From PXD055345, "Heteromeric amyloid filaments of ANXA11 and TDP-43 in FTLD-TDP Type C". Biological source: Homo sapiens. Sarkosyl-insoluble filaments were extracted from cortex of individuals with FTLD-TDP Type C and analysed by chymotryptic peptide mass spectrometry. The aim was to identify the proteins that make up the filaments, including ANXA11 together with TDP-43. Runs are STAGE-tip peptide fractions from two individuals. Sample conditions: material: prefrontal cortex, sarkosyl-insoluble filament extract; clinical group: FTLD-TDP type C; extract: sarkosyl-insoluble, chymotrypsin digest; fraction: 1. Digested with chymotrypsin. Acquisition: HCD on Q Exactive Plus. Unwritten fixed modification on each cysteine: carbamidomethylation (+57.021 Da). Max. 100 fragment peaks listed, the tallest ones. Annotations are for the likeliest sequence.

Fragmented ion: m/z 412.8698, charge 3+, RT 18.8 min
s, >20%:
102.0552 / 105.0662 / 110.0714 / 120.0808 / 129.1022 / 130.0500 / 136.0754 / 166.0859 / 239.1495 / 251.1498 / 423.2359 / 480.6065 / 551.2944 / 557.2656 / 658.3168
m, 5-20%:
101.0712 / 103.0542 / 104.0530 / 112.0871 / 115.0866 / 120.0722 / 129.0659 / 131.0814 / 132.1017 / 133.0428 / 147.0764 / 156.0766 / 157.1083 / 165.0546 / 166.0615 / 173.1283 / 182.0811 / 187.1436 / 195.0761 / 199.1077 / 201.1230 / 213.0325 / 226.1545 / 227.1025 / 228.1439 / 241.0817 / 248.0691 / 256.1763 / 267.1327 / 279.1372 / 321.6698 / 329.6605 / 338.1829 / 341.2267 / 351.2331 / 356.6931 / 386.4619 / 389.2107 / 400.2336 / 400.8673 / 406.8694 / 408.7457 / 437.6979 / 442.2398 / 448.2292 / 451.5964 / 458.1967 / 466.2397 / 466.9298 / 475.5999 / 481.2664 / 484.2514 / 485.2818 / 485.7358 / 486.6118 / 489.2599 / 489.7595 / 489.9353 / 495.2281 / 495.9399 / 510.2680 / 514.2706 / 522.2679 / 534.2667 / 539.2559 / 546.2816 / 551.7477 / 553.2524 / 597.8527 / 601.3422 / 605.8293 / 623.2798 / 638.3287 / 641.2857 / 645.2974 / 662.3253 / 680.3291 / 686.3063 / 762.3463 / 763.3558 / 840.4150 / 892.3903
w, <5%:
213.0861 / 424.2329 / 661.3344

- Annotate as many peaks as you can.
  imm. Q at 101.0712 | imm. E at 102.0552 | imm. R-NH3 at 112.0871 | b2-NH3++ at 120.0808 | y1 at 166.0859 | b2-NH3 at 239.1495 | b2 at 256.1763 | y2 at 267.1327 | b5++ at 279.1372 | precursor-H2O+++ at 406.8694 | y3 at 423.2359 | b4-H2O at 424.2329 | b4 at 442.2398 | int. REGD at 458.1967 | b8++ at 485.7358 | y4-NH3 at 534.2667 | b5-H2O at 539.2559 | y4 at 551.2944 | b5 at 557.2656 | a6 at 658.3168 | y5-H2O at 662.3253 | y5 at 680.3291 | b6 at 686.3063

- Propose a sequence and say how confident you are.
  1. VREGDEQRTF 0.99

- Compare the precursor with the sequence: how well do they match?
  theoretical_mz=412.8704; error=-1.5 ppm.

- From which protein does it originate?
  Glycine--tRNA ligase (GARS1, P41250), residues 595 to 604.

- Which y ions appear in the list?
  y1, y2, y3, y4 and y5.